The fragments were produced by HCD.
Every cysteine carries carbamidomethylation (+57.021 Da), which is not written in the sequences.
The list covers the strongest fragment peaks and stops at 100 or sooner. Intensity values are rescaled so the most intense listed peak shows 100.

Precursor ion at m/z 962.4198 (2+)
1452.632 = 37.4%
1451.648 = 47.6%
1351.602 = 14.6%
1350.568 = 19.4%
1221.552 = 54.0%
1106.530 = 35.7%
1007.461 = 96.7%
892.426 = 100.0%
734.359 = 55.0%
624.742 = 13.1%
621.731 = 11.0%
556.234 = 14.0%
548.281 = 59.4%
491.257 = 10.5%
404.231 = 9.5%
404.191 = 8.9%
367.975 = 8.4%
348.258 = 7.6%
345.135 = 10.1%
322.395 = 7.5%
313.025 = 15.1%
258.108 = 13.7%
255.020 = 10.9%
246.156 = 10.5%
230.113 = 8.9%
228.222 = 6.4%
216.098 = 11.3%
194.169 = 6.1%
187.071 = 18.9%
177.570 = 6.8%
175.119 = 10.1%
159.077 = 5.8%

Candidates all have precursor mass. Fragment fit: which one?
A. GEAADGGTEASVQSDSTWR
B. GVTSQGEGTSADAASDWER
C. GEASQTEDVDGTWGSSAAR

Result: C, GEASQTEDVDGTWGSSAAR.

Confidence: confident, 99%
Peak identities: 175.119 (y1); 246.156 (y2); 404.231 (y4); 491.257 (y5); 548.281 (y6); 734.359 (y7); 892.426 (y9); 1007.461 (y10); 1106.530 (y11); 1221.552 (y12); 1350.568 (y13); 1451.648 (y14); 187.071 (b2); 258.108 (b3); 345.135 (b4); 556.234 (b6-H2O); 159.077 (a2); 230.113 (a3); 216.098 (SQ internal)